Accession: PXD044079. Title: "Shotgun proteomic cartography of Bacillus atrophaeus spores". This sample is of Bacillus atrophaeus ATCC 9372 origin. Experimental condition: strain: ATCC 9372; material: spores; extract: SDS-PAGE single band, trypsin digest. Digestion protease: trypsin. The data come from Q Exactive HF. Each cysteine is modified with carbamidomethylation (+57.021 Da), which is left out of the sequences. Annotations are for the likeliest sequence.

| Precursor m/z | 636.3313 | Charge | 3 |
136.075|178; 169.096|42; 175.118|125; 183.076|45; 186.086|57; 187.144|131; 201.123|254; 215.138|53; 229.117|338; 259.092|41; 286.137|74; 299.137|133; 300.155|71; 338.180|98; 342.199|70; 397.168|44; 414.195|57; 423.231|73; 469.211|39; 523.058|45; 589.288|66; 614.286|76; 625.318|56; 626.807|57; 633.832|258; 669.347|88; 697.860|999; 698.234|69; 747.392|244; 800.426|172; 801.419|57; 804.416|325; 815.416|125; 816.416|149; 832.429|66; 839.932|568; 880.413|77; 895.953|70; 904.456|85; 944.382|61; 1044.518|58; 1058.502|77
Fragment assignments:
175.118: y1
423.231: y3
633.832: y10 2+
669.347: y11 2+
697.860: y12 2+
747.392: y13 2+
804.416: y14 2+
839.932: y15 2+
904.456: y16 2+
229.117: b2
300.155: b3
414.195: b4
625.318: y10-NH3 2+
397.168: b4-NH3
201.123: a2
169.096: int. AP
186.086: int. AN
136.075: immonium Y
ID: VEANVGAPQVAYRETFR
Chance of being right: 0.99
Modified residues: none; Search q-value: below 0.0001; Residues whose order the peaks leave open: P8-E14, T15-F16